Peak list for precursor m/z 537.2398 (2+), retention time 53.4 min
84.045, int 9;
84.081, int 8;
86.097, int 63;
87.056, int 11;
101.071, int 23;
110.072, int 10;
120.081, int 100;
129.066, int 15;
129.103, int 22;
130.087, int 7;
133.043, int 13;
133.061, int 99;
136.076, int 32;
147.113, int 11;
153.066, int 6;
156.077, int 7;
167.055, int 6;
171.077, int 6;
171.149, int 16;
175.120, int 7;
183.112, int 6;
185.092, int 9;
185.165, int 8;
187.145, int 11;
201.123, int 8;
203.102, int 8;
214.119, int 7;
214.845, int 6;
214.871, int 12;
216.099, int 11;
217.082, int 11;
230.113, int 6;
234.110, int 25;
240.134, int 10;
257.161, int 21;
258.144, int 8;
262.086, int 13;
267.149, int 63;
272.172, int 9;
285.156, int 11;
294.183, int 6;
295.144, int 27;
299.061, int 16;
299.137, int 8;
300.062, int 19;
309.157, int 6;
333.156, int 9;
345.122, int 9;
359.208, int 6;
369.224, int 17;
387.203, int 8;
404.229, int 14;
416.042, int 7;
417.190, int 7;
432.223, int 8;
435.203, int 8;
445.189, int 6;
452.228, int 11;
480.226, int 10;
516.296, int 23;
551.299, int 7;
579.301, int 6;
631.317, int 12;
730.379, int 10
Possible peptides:
#1 FFAGGVC[Carbamidomethyl]TTN: confident
Mods: carbamidomethylation on C7
Chemical formula: C47H68N12O15S
Bond coverage: 5 of 9
Observed mass: 1072.465 Da
Specificity: one end was not made by the enzyme
Residues the ladder does not order: A3-G5, C7-T8
Marked peaks:
133.061	y1
234.110	y2
295.144	b2
480.226	b5
579.301	b6
216.099	y2-18
217.082	y2-17
267.149	a2
452.228	a5
551.299	a6
214.119	internal GGV
285.156	internal AGGV
333.156	internal FAGG
87.056	immonium N
120.081	immonium F
133.043	immonium C(cam)

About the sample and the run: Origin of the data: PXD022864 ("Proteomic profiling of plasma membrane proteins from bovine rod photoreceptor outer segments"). The study covers Bos taurus and Mus musculus. Sample details: material: retina serial section; section number: 4. Digestion of the proteins employed trypsin. Mass spectrometer: Q Exactive HF. Fragmentation method: HCD.